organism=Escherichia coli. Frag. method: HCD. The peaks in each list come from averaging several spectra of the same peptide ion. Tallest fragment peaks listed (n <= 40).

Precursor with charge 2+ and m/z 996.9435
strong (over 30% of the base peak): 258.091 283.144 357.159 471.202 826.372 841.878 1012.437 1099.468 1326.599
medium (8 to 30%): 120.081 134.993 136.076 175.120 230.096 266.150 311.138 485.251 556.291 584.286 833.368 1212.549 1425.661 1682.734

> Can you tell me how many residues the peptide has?
Number of residues: 16.

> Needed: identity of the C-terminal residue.
That is arginine (R).

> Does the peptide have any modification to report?
Yes, specifically carbamidomethylation on C4.

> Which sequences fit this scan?
YFPC(+57.02)VNISGEPEDYFR (prob. 99%)

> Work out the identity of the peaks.
y(9)+ 1099.468, y(14)++ 841.878, int PC(+57.02) 258.091, y(6)+ 826.372, y(11)+ 1326.599, int PC(+57.02)V 357.159, int PC(+57.02)VN 471.202, a(2)+ 283.144, y(8)+ 1012.437, int PC(+57.02)VNI 584.286, immonium Y 136.076, y(3)+ 485.251, y(10)+ 1212.549, y(12)+ 1425.661, int PC(+57.02)-CO 230.096, y(1)+ 175.120, immonium F 120.081, b(2)+ 311.138, y(14)+ 1682.734, y(14)-NH3++ 833.368

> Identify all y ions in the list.
y1, y3, y6, y8, y9, y10, y11, y12 and y14.

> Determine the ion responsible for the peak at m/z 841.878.
m/z 841.878, ion y(14)++, the last 14 residues (PCVNISGEPEDYFR), charge 2+.

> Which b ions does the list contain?
b2.